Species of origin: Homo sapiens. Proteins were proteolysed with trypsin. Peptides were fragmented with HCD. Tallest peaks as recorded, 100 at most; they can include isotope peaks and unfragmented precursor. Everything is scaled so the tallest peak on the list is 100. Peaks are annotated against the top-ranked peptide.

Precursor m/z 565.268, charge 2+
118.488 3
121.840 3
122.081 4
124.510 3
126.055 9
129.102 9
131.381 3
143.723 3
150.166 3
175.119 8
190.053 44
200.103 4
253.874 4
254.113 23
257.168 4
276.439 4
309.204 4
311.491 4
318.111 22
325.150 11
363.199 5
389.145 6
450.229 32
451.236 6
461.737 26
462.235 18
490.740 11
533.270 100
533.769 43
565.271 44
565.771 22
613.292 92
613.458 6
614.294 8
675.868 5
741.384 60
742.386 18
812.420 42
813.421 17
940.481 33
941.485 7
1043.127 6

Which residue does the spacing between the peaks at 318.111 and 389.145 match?
The residue mass of alanine (A) is 71.037, which matches the gap of 71.034.

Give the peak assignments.
175.119 → y1 +R
363.199 → y3 +ST
450.229 → y4 +S
613.292 → y5 +Y
741.384 → y6 +K
812.420 → y7 +A
940.481 → y8 +Q
190.053 → b1 +(+42.01)-M(+15.99)
318.111 → b2 +Q
389.145 → b3 +A
461.737 → y8-H2O(2+)
254.113 → b2-CH4SO
325.150 → b3-CH4SO
533.270 → parent-CH4SO(2+)
565.271 → parent(2+)
200.103 → int(QA)
451.236 → y4 iso1
462.235 → y8-H2O(2+) iso1
533.769 → parent-CH4SO(2+) iso1
565.771 → parent(2+) iso1
614.294 → y5 iso1
742.386 → y6 iso1
813.421 → y7 iso1
941.485 → y8 iso1

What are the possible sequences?
(+42.01)-M(+15.99)QAKYSSTR
Certainty: confident

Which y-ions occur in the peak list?
y1, y3, y4, y5, y6, y7 and y8.

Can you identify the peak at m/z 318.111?
The peak at m/z 318.111 comes from b2, that is, the first 2 residues (MQ), charge 1+.